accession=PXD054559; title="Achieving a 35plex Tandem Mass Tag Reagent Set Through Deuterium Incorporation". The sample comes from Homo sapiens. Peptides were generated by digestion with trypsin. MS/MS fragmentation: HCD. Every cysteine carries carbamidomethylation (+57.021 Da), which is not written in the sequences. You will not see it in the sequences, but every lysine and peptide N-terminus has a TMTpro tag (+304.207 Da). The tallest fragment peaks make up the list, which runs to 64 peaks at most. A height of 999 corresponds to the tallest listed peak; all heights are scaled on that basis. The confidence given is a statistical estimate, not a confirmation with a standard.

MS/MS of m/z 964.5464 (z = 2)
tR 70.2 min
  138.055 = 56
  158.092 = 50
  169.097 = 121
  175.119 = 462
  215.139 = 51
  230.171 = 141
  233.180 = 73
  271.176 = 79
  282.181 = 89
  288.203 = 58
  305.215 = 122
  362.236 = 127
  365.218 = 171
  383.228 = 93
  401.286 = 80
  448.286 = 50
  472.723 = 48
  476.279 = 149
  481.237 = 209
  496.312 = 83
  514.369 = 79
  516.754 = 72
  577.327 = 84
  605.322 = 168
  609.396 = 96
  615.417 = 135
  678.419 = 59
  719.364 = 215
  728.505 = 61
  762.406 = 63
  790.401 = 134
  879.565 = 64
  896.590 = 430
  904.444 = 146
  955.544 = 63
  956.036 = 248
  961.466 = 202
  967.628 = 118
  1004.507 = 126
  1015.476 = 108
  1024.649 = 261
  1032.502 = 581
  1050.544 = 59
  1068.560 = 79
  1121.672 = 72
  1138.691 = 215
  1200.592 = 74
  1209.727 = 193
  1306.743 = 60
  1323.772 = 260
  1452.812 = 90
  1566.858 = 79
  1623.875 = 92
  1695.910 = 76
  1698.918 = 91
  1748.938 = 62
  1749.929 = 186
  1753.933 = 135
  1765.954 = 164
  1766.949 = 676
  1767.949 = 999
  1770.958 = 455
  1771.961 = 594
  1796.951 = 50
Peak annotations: {"158.09": "y1-NH3", "169.10": "internal AP", "175.12": "y1", "215.14": "internal IT", "271.18": "y2-NH3", "282.18": "internal PAI", "288.20": "y2", "305.22": "cleaved tag", "362.24": "b1", "383.23": "internal PAIT", "401.29": "y3", "448.29": "a2", "476.28": "b2", "496.31": "internal PAITL", "514.37": "y4", "577.33": "a3", "605.32": "b3", "609.40": "internal PAITLL", "615.42": "y5", "719.36": "b4", "728.51": "y6", "762.41": "a5", "790.40": "b5", "879.57": "y8-NH3", "896.59": "y8", "904.44": "b6", "955.54": "precursor-H2O++", "956.04": "precursor-NH3++", "961.47": "b7", "967.63": "y9", "1004.51": "a8", "1015.48": "b8-NH3", "1024.65": "y10", "1032.50": "b8", "1121.67": "y11-NH3", "1138.69": "y11", "1200.59": "b10", "1209.73": "y12", "1306.74": "y13-NH3", "1323.77": "y13", "1452.81": "y14", "1566.86": "y15", "1623.88": "b14-NH3"}
Match: GNENANGAPAITLLIR, 0.99
Cleavages seen: 14 of 15; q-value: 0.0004; Organism: Homo sapiens; Neutral mass: 1927.078 Da; Order taken from the database: P9-A10